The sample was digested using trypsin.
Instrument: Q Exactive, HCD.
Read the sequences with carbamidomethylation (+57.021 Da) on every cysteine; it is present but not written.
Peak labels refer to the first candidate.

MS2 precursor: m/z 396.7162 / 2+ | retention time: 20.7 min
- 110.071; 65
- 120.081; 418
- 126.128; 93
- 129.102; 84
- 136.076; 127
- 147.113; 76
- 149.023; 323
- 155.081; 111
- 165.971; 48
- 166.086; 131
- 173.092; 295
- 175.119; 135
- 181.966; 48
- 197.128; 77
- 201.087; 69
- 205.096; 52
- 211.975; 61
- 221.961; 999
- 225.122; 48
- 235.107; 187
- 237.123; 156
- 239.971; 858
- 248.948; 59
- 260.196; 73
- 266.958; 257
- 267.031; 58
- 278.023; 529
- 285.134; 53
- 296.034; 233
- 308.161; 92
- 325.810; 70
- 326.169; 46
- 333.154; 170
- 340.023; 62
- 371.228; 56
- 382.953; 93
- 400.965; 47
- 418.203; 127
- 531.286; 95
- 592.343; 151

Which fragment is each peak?
120.081 -> imm. F, 129.102 -> y1-H2O, 147.113 -> y1, 173.092 -> a2, 201.087 -> b2, 260.196 -> y2, 371.228 -> y3-NH3, 592.343 -> y5

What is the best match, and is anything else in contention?
AEGFQIK
P(correct): 90%

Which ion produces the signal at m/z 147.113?
Ion y1 is the peak at m/z 147.113: the last residue (K), charge 1+.